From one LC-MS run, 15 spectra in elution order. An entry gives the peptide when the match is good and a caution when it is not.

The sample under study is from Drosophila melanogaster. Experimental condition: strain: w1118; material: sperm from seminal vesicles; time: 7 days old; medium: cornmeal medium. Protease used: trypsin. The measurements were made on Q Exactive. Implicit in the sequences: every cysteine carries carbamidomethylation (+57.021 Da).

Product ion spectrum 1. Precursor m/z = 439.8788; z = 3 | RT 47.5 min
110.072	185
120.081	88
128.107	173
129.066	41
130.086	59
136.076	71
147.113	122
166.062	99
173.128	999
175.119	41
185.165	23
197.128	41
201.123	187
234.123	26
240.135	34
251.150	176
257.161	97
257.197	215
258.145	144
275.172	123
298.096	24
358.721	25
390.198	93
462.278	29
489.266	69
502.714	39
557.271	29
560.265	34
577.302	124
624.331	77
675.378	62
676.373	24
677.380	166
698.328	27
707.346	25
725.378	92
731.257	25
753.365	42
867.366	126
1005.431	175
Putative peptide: SLIHCSMVDQK
Estimated confidence: 0.90
Next best: none found
Mass error: -5.4 ppm
Peaks accounted for:
immonium H: 110.072
y1-NH3: 130.086
y1: 147.113
a2: 173.128
b2: 201.123
internal-IH: 251.150
y2-H2O: 257.161
y2-NH3: 258.145
y2: 275.172
internal-HC: 298.096
y3: 390.198
y4: 489.266
y8^2: 502.714
b6: 698.328
y7: 867.366

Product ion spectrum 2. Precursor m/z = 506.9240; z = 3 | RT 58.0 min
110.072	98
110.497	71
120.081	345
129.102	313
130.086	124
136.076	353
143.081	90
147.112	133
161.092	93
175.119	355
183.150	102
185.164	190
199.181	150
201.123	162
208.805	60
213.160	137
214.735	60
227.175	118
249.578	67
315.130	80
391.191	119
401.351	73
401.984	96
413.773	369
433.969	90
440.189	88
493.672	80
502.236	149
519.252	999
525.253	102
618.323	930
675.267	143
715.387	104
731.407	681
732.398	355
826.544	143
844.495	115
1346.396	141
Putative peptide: MSAENAAILVQSER
Estimated confidence: 0.90
Next best: none found
Mass error: -0.4 ppm
Peaks accounted for:
internal-AA: 143.081
y1: 175.119
internal-LV-CO: 185.164
internal-IL-CO: 199.181
internal-LV: 213.160
internal-IL: 227.175
internal-AEN: 315.130
y3: 391.191
y4: 519.252
y5: 618.323
b7: 675.267
y6: 731.407
y7: 844.495

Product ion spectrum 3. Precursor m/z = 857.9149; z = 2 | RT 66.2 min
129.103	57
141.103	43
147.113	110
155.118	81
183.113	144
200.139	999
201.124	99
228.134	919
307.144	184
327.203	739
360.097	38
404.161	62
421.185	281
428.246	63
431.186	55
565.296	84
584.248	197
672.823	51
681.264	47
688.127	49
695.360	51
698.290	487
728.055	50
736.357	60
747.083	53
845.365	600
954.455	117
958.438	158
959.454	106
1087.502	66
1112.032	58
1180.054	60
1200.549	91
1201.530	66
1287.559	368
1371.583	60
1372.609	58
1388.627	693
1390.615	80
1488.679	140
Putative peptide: NLVTSNQLFNYNCK
Estimated confidence: 0.99
Next best: none found
Mass error: +0.5 ppm
Peaks accounted for:
y1-H2O: 129.103
y1: 147.113
internal-VT-H2O: 183.113
a2: 200.139
internal-VT: 201.124
b2: 228.134
y2: 307.144
b3: 327.203
y3-NH3: 404.161
y3: 421.185
b4: 428.246
internal-TSNQ: 431.186
y4: 584.248
y5-NH3: 681.264
y5: 698.290
y6: 845.365
y7: 958.438
y9: 1200.549
y10: 1287.559
y11-NH3: 1371.583
y11: 1388.627

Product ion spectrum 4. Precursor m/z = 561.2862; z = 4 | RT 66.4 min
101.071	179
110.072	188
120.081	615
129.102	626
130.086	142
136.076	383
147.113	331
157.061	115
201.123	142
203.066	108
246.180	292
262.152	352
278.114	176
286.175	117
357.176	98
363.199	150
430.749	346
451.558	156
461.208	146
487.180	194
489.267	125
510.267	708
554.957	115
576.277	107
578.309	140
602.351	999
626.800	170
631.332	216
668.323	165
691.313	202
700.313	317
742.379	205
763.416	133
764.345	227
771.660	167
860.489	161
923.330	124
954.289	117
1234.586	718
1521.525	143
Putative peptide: LDKQM[Oxidation]GDHPITM[Oxidation]QLIQDVK
Estimated confidence: 0.90
Next best: none found
Mass error: +1.0 ppm
Peaks accounted for:
immonium Q: 101.071
immonium H: 110.072
y1-H2O: 129.102
y1-NH3: 130.086
y1: 147.113
a2: 201.123
y2: 246.180
internal-IQD: 357.176
y4: 489.267
b10^2: 576.277
y5: 602.351
b11^2: 626.800
b12-H2O^2: 691.313
b12^2: 700.313
b13^2: 764.345
b11-H2O: 1234.586

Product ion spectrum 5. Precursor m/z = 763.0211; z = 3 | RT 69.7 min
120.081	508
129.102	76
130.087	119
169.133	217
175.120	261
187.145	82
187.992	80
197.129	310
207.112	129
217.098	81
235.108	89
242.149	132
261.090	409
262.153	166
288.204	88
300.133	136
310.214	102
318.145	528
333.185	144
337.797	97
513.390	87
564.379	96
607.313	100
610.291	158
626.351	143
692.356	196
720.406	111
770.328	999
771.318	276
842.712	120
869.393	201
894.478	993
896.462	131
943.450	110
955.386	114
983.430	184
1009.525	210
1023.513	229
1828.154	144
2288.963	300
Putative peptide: FSTLPVLSCGQNNVCNYASR
Estimated confidence: 0.90
Next best: none found
Mass error: -4.7 ppm
Peaks accounted for:
immonium F: 120.081
y1: 175.120
a2: 207.112
b2-H2O: 217.098
b2: 235.108
y2: 262.153
internal-LPV: 310.214
b3-H2O: 318.145
y3: 333.185
y5: 610.291
y6: 770.328
y7: 869.393
y8: 983.430

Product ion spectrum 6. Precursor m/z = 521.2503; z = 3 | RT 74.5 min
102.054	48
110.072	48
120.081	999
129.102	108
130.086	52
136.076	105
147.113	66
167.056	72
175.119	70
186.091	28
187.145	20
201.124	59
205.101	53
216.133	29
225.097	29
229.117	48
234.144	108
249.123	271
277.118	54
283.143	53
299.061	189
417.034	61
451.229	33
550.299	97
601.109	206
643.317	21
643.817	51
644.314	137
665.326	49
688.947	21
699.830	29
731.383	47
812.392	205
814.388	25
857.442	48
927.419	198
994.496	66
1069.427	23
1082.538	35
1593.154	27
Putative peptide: FEGFSHFDFTISK
Estimated confidence: 0.45
Next best: FEGFSHFDFTLSK (0.45)
The sequence fits with Ile and with Leu.
Peaks accounted for, taking the likeliest candidate:
immonium E: 102.054
immonium H: 110.072
immonium F: 120.081
y1-H2O: 129.102
y1-NH3: 130.086
y1: 147.113
internal-IS: 201.124
y2-H2O: 216.133
internal-SH: 225.097
y2: 234.144
a2: 249.123
b2: 277.118
y11^2: 643.317
y7: 857.442
y8: 994.496
Apparently also in the isolation window: IDFDVFER (2+), giving y1 175.119, b2 229.117, y3 451.229, y4 550.299, y5 665.326, y6 812.392, y7 927.419

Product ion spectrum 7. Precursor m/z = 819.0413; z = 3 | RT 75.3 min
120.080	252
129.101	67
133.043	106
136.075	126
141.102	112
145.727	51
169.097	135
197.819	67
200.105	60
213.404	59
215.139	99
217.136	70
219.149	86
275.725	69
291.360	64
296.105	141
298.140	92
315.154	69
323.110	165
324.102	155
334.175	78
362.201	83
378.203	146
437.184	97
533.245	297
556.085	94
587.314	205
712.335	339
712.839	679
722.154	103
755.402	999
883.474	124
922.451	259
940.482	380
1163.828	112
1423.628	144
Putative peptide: CYITLAQAVGM[Oxidation]CMGGAPAGPAGTGK
Estimated confidence: 0.55
Next best: CYITLAQAVGMCM[Oxidation]GGAPAGPAGTGK (0.35)
These differ only in where the modification sits.
Peaks accounted for, taking the likeliest candidate:
y1-H2O: 129.101
a1: 133.043
immonium Y: 136.075
internal-AP-CO: 141.102
internal-AP: 169.097
internal-IT: 215.139
a2: 296.105
b2: 324.102
y4: 362.201
y9^2: 378.203
b3: 437.184
y7: 587.314
y9: 755.402
y11: 883.474
y12: 940.482

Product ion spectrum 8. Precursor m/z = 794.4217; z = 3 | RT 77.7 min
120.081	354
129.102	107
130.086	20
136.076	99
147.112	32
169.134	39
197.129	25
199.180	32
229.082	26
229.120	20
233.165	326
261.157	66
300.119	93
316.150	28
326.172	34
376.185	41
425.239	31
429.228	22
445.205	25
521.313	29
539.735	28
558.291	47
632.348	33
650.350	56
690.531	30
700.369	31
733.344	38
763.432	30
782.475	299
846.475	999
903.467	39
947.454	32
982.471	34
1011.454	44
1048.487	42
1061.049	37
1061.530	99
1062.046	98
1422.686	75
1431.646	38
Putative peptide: FLDSLLNFDKDNIPVEVM[Oxidation]KK
Estimated confidence: 0.90
Next best: none found
Mass error: +3.5 ppm
Peaks accounted for:
immonium F: 120.081
y1-H2O: 129.102
y1-NH3: 130.086
y1: 147.112
internal-PV-CO: 169.134
internal-PV: 197.129
a2: 233.165
b2: 261.157
internal-LDS: 316.150
internal-PVE: 326.172
b3: 376.185
internal-PVEV: 425.239
b4-H2O: 445.205
y4: 521.313
b5-H2O: 558.291
y5-H2O: 632.348
y5: 650.350
internal-PVEVM[Oxidation]K: 700.369
y7-CH4SO: 782.475
y7: 846.475
y15^2: 903.467
b9-NH3: 1048.487
y18^2: 1061.049
b12: 1422.686

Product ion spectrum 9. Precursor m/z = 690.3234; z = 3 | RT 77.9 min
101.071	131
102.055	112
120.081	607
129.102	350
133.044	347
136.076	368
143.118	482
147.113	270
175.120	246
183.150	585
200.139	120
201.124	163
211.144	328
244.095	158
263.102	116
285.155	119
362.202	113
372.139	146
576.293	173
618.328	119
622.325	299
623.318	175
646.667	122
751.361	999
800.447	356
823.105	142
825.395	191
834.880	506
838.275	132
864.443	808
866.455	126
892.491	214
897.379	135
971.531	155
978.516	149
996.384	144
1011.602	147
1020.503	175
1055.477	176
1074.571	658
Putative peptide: IDDFNETCPLLELM[Oxidation]TNK
Estimated confidence: 0.90
Next best: none found
Mass error: -0.4 ppm
Peaks accounted for:
immonium E: 102.055
immonium F: 120.081
y1-H2O: 129.102
immonium C(cam): 133.044
y1: 147.113
a2: 201.124
y3: 362.202
y5: 622.325
y6: 751.361
y7-CH4SO: 800.447
y7: 864.443
y9: 1074.571

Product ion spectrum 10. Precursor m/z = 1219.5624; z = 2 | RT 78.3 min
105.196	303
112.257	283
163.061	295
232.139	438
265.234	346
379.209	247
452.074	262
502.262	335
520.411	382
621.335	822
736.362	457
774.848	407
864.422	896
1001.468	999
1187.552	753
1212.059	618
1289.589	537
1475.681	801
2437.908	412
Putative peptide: IGTTFNSQDWTWHQDEIFGR
Estimated confidence: 0.90
Next best: none found
Mass error: +0.6 ppm
Peaks accounted for:
y2: 232.139
y3: 379.209
b5-H2O: 502.262
y5: 621.335
y6: 736.362
y7: 864.422
y8: 1001.468
y9: 1187.552

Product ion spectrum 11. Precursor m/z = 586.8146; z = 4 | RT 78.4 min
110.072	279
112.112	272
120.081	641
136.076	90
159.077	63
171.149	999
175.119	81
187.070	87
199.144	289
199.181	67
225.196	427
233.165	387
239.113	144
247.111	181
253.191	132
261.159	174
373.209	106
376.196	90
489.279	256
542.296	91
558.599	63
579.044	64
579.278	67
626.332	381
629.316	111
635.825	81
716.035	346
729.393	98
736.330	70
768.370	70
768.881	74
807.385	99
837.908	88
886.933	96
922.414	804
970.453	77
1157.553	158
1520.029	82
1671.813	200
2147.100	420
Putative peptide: VVFLLTHTYLSSDELHLNSR
Estimated confidence: 0.99
Next best: none found
Mass error: +3.0 ppm
Peaks accounted for:
immonium H: 110.072
immonium F: 120.081
immonium Y: 136.076
a2: 171.149
y1: 175.119
b2: 199.144
internal-FL-CO: 233.165
internal-TH: 239.113
internal-FL: 261.159
y3: 376.196
y4: 489.279
y10^2: 579.278
y5: 626.332
y16^3: 629.316
y11^2: 635.825
y18^3: 716.035
y15^2: 886.933
y10: 1157.553
y14: 1671.813

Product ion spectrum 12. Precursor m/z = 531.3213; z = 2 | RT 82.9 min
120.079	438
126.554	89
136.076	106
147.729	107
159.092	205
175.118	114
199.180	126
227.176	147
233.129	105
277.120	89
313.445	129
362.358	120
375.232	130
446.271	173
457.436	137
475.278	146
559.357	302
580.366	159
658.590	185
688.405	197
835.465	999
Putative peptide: LLFEIASLR
Estimated confidence: 0.99
Next best: none found
Mass error: -0.0 ppm
Peaks accounted for:
immonium F: 120.079
y1: 175.118
a2: 199.180
b2: 227.176
internal-FE: 277.120
y3: 375.232
y4: 446.271
y5: 559.357
y6: 688.405
y7: 835.465

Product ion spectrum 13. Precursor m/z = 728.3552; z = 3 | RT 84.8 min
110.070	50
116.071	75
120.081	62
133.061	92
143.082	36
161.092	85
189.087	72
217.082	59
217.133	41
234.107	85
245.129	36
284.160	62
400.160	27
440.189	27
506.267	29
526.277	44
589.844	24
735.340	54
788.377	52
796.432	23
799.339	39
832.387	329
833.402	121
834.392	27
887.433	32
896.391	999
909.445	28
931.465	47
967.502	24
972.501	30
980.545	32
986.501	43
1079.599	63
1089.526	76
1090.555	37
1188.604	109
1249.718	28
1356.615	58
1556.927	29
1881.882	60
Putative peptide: STIGAFLHFDVVPNDM[Oxidation]TFR
Estimated confidence: 0.90
Next best: none found
Mass error: -3.6 ppm
Peaks accounted for:
immonium H: 110.070
immonium F: 120.081
a2: 161.092
b2: 189.087
b3-H2O: 284.160
internal-HFD: 400.160
y7-NH3^2: 440.189
y4-CH4SO: 506.267
y6-CH4SO: 735.340
y6: 799.339
y7-CH4SO: 832.387
y7: 896.391
y8-CH4SO: 931.465
b10: 1089.526
b11: 1188.604
y11: 1356.615
y16: 1881.882

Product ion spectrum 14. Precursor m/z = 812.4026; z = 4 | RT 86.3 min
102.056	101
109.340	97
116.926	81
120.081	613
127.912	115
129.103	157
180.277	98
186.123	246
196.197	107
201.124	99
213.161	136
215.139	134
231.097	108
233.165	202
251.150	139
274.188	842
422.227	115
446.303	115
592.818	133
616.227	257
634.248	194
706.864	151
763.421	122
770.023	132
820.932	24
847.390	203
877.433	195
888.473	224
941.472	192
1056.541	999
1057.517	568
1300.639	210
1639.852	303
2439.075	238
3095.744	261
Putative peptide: QLDEM[Oxidation]IEFITEQNNILDKPINDLDDVR
Estimated confidence: 0.90
Next best: none found
Mass error: +1.6 ppm
Peaks accounted for:
immonium E: 102.056
immonium F: 120.081
internal-IT: 215.139
internal-TE: 231.097
y2: 274.188
y10^2: 592.818
b5-NH3: 616.227
y12^2: 706.864
y13^2: 763.421
y16^2: 941.472
y9: 1056.541
y14: 1639.852

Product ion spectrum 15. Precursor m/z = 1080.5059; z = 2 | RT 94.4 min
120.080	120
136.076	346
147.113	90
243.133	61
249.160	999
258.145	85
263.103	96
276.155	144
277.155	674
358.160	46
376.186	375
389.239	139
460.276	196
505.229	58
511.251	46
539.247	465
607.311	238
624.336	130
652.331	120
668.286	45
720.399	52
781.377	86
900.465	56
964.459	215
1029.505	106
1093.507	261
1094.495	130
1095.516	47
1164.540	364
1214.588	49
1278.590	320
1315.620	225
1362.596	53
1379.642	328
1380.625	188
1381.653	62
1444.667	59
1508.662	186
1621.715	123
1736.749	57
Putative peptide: YIFDLETNAEDELM[Oxidation]ALEK
Estimated confidence: 0.99
Next best: none found
Mass error: -0.4 ppm
Peaks accounted for:
immonium F: 120.080
immonium Y: 136.076
y1: 147.113
internal-LE: 243.133
a2: 249.160
y2-H2O: 258.145
internal-FD: 263.103
y2: 276.155
b2: 277.155
internal-DLE: 358.160
internal-IFD: 376.186
y3: 389.239
y4: 460.276
internal-FDLE: 505.229
a4: 511.251
b4: 539.247
y5: 607.311
a5: 624.336
b5: 652.331
y6: 720.399
b6: 781.377
y8-CH4SO: 900.465
y8: 964.459
y9-CH4SO: 1029.505
y9: 1093.507
y10: 1164.540
y11-CH4SO: 1214.588
y11: 1278.590
y12-NH3: 1362.596
y12: 1379.642
y13: 1508.662